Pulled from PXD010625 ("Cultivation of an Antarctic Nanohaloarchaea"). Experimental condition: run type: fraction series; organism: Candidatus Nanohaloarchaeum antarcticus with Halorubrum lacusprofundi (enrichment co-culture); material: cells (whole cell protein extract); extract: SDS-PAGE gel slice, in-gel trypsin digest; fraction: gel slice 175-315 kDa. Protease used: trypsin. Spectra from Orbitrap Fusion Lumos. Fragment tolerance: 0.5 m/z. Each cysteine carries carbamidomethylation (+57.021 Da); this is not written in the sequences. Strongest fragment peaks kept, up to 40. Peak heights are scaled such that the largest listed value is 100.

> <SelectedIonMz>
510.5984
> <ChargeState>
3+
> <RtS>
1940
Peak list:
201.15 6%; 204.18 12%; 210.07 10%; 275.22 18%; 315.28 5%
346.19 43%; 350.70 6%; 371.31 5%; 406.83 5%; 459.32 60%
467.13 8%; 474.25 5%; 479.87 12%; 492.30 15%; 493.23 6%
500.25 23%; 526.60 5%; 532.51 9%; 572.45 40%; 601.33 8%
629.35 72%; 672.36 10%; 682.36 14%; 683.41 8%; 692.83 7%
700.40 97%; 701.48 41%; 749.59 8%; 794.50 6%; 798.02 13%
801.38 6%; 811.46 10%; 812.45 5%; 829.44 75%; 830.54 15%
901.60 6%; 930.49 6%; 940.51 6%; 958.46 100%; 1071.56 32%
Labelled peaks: 958.46: b8+; 700.40: b6+; 829.44: b7+; 629.35: b5+; 459.32: y5+; 346.19: y4+; 572.45: y6+; 1071.56: b9+; 500.25: b4+; 275.22: y3+; 682.36: b6-H2O+; 479.87: b8++; 204.18: y2+; 672.36: a6+; 811.46: b7-H2O+; 601.33: a5+; 901.60: y9+; 940.51: b8-H2O+; 350.70: b6++; 315.28: b5++; 371.31: b3+; 812.45: b7-H2O+ isotope
Putative peptide: DRVEEAEELLAAGK (confidence 0.99)
Modifications: none; Intensity explained: 79%; Bonds covered: 10 of 13; Neutral mass: 1528.773 Da